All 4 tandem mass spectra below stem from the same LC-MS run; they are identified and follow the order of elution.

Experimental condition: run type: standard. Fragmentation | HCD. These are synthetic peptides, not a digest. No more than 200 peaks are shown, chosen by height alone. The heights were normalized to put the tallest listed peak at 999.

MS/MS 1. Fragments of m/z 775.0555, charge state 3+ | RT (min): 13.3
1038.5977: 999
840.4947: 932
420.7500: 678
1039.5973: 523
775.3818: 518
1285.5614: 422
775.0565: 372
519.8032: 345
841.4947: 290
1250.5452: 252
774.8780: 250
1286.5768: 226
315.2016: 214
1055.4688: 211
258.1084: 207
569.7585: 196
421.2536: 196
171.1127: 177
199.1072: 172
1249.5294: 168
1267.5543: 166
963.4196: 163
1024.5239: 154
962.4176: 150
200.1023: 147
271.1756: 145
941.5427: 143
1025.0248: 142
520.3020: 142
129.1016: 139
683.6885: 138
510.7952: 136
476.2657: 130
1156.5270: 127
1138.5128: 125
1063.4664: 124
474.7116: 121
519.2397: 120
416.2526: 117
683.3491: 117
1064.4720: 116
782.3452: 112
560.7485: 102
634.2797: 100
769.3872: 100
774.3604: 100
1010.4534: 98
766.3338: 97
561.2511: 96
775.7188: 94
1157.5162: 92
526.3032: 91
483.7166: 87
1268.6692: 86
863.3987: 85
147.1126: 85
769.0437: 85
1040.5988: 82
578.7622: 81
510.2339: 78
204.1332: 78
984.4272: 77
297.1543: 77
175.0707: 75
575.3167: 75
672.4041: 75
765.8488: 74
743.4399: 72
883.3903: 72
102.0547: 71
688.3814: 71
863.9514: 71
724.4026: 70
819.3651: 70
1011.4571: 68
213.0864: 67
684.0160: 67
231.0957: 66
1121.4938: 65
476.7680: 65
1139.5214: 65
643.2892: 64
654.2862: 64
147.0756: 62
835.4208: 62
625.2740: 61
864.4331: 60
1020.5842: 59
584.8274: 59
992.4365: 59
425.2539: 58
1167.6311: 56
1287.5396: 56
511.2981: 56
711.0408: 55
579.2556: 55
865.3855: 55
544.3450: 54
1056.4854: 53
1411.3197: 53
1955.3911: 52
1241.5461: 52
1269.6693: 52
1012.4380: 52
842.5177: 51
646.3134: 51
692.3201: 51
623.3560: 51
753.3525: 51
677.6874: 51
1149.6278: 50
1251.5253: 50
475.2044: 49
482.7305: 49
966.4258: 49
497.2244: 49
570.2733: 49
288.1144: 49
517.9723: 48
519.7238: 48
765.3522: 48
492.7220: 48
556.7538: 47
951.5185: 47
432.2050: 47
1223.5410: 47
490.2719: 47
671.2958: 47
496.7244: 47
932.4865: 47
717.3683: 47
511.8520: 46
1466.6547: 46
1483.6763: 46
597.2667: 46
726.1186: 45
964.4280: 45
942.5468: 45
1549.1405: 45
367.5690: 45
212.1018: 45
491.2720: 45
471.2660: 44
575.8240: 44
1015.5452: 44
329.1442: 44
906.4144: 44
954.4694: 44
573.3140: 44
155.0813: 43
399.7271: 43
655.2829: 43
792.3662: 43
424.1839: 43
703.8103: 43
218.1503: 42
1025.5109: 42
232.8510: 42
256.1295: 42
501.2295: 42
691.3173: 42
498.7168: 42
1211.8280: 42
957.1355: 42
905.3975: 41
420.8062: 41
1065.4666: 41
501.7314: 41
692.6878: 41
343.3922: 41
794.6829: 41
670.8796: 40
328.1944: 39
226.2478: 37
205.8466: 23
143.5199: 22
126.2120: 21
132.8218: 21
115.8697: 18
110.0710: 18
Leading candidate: SSTPSHGQTTATEPTPAQKTPAK
Confidence: secure, 99%
Fragment annotation: 1038.5977: y10, 840.4947: y8, 420.7500: y8^2+, 1039.5973: y10 13C, 1285.5614: b13, 775.0565: precursor^3+, 519.8032: y10^2+, 841.4947: y8 13C, 315.2016: y3, 1055.4688: b11, 258.1084: b3-18, 569.7585: b12-18^2+, 421.2536: y8^2+ 13C, 171.1127: internal TP-28, 199.1072: internal TP, 1267.5543: b13-18, 1024.5239: y20^2+, 200.1023: internal AQ, 941.5427: y9, 1025.0248: y20^2+ 13C, 520.3020: y10^2+ 13C, 129.1016: y1-18, 683.6885: y20^3+ 13C, 510.7952: y10-18^2+, 1156.5270: b12, 1138.5128: b12-18, 519.2397: b11-18^2+, 416.2526: y4, 683.3491: y20^3+, 782.3452: b8, 634.2797: b13-18^2+, 483.7166: b10-18^2+, 1268.6692: y12, 147.1126: y1, 769.0437: precursor-18^3+, 1040.5988: y10 13C2, 578.7622: b12^2+, 984.4272: b10, 297.1543: internal PAQ, 175.0707: b2, 575.3167: y11-18^2+, 672.4041: y6, 743.4399: y7, 883.3903: b9, 102.0547: imm. E, 863.9514: y17^2+, 213.0864: internal TE-18, 231.0957: internal TE, 1139.5214: b12-18 13C, 643.2892: b13^2+, 654.2862: b7, 147.0756: a2, 1020.5842: y10-18, 1167.6311: y11, 511.2981: y10-18^2+ 13C, 579.2556: b6-18, 865.3855: b9-18, 544.3450: y5, 1269.6693: y12 13C, 1149.6278: y11-18, 966.4258: b10-18, 519.7238: b11-17^2+, 492.7220: b10^2+, 932.4865: y18^2+, 1466.6547: b15-17, 1483.6763: b15, 597.2667: b6, 942.5468: y9 13C, 471.2660: y9^2+, 954.4694: b19^2+, 218.1503: y2, 328.1944: y6-17^2+, 110.0710: imm. H

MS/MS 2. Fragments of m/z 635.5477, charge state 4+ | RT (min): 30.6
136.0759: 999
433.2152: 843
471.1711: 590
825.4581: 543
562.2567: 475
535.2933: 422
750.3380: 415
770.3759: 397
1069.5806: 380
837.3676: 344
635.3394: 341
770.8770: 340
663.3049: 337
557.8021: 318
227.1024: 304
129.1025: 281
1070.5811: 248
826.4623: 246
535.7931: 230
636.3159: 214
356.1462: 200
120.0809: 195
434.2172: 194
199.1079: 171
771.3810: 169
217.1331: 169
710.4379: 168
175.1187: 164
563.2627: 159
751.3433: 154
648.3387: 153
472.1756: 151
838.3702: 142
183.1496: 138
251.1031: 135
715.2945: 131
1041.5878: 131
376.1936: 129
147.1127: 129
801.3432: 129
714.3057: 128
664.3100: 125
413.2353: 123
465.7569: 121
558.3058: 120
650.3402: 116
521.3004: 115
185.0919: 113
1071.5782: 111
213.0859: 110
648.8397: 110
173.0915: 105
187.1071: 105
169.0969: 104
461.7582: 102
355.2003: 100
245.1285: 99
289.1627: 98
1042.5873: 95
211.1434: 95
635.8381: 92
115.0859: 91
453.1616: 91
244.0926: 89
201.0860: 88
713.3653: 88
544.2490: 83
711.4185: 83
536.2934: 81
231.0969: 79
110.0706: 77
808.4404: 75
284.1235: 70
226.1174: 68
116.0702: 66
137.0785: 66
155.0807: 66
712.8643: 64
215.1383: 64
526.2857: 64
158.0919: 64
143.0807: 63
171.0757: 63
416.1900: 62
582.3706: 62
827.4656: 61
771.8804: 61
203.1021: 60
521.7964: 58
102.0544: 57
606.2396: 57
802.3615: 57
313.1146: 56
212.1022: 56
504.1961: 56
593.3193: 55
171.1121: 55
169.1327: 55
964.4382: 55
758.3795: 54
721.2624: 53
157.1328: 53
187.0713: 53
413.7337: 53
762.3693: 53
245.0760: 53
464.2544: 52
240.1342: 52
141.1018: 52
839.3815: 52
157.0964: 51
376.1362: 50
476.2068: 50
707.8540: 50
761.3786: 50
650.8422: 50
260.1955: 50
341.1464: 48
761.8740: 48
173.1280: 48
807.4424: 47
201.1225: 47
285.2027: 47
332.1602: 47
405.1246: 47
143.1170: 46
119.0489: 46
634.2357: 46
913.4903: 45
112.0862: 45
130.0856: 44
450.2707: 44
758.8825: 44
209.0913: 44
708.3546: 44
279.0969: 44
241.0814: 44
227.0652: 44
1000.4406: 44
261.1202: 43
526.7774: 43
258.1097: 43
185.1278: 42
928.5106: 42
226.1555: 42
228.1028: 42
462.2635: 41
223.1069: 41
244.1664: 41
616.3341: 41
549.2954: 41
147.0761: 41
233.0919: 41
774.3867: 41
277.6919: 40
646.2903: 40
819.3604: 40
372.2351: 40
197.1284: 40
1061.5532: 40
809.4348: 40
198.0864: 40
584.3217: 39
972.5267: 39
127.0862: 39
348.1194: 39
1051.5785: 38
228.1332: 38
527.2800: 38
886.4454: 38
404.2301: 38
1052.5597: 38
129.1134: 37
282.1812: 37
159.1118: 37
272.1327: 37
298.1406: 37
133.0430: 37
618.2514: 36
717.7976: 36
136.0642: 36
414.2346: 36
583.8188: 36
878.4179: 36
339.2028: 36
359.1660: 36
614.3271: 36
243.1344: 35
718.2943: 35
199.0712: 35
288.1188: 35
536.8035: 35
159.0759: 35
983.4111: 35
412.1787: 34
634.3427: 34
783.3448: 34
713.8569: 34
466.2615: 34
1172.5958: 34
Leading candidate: RKSPLQDPFPEEDYSSTEGSGGR
Confidence: secure, 99%
Fragment annotation: 136.0759: imm. Y, 433.2152: y5, 471.1711: internal PEED, 825.4581: b7, 562.2567: y6, 535.2933: b9^2+, 750.3380: y8, 770.3759: b13^2+, 1069.5806: b9, 837.3676: y9, 770.8770: b13^2+ 13C, 663.3049: y7, 227.1024: internal PE, 1070.5811: b9 13C, 826.4623: b7 13C, 535.7931: b9^2+ 13C, 356.1462: internal PEE, 120.0809: imm. F, 434.2172: y5 13C, 199.1079: internal PE-28, 771.3810: b13^2+ 13C2, 217.1331: internal PF-28, 710.4379: b6, 175.1187: y1, 563.2627: y6 13C, 751.3433: y8 13C, 648.3387: b11^2+, 472.1756: internal PEED 13C, 838.3702: y9 13C, 183.1496: internal PL-28, 251.1031: internal YS, 715.2945: internal PFPEED, 1041.5878: a9, 376.1936: y4, 664.3100: y7 13C, 413.2353: b7^2+, 185.0919: internal SP, 1071.5782: b9 13C2, 213.0859: internal DP, 648.8397: b11^2+ 13C, 461.7582: b8^2+, 245.1285: internal PF, 289.1627: y3, 1042.5873: a9 13C, 211.1434: internal PL, 453.1616: internal DYSS, 244.0926: internal QD, 713.3653: b12^2+ 13C, 544.2490: y6-18, 536.2934: b9^2+ 13C2, 231.0969: internal TE, 808.4404: b7-17, 137.0785: imm. Y 13C, 712.8643: b12^2+, 526.2857: b9-18^2+, 158.0919: y1-17, 416.1900: y5-17, 582.3706: b5, 827.4656: b7 13C2, 771.8804: b13^2+ 13C3, 203.1021: internal TE-28, 102.0544: imm. E, 721.2624: internal PEEDYS, 187.0713: internal EG, 413.7337: b7^2+ 13C, 762.3693: b13-18^2+ 13C2, 245.0760: internal ED, 157.0964: internal SP-28, 761.3786: b13-18^2+, 341.1464: internal QDP, 761.8740: b13-18^2+ 13C, 807.4424: b7-18, 285.2027: b2, 332.1602: y7^2+, 634.2357: internal PEEDY, 112.0862: imm. R-17, 209.0913: internal PE-18, 279.0969: internal DY, 227.0652: internal ED-18, 1000.4406: y10, 526.7774: b9-17^2+, 462.2635: b8^2+ 13C, 223.1069: internal YS-28, 233.0919: internal YS-18, 819.3604: y9-18, 372.2351: b3, 584.3217: b10^2+ 13C, 1051.5785: b9-18, 527.2800: b9-17^2+ 13C, 404.2301: b7-18^2+, 1052.5597: b9-17, 129.1134: a1, 272.1327: y3-17, 414.2346: b7^2+ 13C2, 583.8188: b10^2+, 339.2028: internal PLQ, 359.1660: y4-17, 288.1188: internal TEG, 159.0759: internal EG-28, 983.4111: y10-17

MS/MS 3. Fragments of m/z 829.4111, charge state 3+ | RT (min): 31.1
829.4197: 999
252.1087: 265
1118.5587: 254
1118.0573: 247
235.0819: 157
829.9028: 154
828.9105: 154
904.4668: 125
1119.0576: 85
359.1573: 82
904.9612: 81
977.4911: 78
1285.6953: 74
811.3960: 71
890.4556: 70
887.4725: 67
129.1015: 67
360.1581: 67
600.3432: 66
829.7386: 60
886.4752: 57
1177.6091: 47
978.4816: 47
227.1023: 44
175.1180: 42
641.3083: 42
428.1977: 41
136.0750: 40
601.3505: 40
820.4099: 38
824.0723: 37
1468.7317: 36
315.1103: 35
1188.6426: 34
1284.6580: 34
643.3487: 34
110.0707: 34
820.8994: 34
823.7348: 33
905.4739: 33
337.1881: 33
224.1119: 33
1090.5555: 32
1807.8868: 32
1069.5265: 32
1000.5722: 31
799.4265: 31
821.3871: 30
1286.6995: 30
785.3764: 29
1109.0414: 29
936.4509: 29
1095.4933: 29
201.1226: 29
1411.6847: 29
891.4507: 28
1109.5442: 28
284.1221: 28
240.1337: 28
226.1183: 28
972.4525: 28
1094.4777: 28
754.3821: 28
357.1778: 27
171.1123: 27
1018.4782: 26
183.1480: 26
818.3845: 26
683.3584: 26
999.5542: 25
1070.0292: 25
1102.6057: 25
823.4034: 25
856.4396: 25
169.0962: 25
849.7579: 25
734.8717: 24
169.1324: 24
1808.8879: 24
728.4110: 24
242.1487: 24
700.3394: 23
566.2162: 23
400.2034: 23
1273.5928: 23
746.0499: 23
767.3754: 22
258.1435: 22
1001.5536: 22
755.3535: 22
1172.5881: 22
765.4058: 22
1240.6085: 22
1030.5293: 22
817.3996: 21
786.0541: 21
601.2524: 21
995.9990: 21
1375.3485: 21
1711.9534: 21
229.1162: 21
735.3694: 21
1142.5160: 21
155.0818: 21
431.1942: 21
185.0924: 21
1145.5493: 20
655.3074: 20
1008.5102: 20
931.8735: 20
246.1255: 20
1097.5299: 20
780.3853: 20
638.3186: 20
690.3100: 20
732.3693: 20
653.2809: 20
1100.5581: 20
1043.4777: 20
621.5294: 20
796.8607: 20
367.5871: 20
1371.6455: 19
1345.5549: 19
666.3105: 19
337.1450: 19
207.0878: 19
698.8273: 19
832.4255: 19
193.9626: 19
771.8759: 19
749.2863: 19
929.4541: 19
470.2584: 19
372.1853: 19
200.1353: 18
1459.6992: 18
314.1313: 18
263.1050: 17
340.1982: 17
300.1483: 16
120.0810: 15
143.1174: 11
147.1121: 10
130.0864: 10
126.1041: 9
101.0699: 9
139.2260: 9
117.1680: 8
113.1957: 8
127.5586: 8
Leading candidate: NHPGC(cam)IPLEGPHSISPETTVTSR
Confidence: probable, 90%
Fragment annotation: 252.1087: b2, 1118.5587: y21^2+ 13C, 1118.0573: y21^2+, 235.0819: b2-17, 904.4668: y17^2+, 1119.0576: y21^2+ 13C2, 904.9612: y17^2+ 13C, 977.4911: y9, 890.4556: y8, 1177.6091: y11, 175.1180: y1, 428.1977: internal PGC(cam)I, 824.0723: precursor-18^3+ 13C2, 1468.7317: y14, 315.1103: internal PGC(cam), 110.0707: imm. H, 823.7348: precursor-18^3+ 13C, 224.1119: a2, 1090.5555: y10, 1807.8868: y17, 1069.5265: y20^2+, 1109.0414: y21-18^2+, 1109.5442: y21-18^2+ 13C, 284.1221: internal EGP, 1018.4782: b9, 1070.0292: y20^2+ 13C, 823.4034: precursor-18^3+, 734.8717: y14^2+, 1808.8879: y17 13C, 566.2162: b5, 755.3535: b14^2+, 735.3694: y14^2+ 13C, 655.3074: b12^2+, 690.3100: b13-17^2+, 698.8273: b13^2+, 314.1313: internal SPE

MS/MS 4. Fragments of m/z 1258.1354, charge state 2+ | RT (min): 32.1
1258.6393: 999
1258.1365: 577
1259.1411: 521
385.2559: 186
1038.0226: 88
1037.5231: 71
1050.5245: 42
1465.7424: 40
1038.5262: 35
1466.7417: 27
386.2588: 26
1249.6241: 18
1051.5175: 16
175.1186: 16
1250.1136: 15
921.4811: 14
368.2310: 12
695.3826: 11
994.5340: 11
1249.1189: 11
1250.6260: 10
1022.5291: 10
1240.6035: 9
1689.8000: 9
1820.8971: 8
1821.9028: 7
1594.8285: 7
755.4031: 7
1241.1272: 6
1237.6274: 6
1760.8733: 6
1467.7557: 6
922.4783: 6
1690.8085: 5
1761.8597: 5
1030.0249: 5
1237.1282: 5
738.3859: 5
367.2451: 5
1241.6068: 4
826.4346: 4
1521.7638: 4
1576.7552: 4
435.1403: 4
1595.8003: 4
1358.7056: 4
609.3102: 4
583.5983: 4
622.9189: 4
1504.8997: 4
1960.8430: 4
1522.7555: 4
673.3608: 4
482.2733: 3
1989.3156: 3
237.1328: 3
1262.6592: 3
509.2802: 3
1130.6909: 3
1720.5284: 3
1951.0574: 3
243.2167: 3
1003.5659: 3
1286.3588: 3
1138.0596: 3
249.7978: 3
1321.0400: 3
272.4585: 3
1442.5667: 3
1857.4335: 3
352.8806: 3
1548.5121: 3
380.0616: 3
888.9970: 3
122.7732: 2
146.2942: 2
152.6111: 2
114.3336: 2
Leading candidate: LQAEPRPEEPPNYPAAPASDPLR
Confidence: probable, 90%
Fragment annotation: 1258.6393: precursor^2+ 13C, 1258.1365: precursor^2+, 1259.1411: precursor^2+ 13C2, 385.2559: y3, 1038.0226: y19^2+ 13C, 1037.5231: y19^2+, 1050.5245: b9, 1465.7424: y14, 1038.5262: y19^2+ 13C2, 1466.7417: y14 13C, 386.2588: y3 13C, 1249.6241: precursor-17^2+, 175.1186: y1, 921.4811: b8, 368.2310: y3-17, 695.3826: b6, 994.5340: y10, 1249.1189: precursor-18^2+, 1022.5291: a9, 1689.8000: b15, 1820.8971: y17, 1821.9028: y17 13C, 755.4031: y7, 1760.8733: b16, 1467.7557: y14 13C2, 922.4783: b8 13C, 1690.8085: b15 13C, 738.3859: y7-17, 367.2451: y3-18, 826.4346: y8, 1576.7552: y15-18, 482.2733: y4-18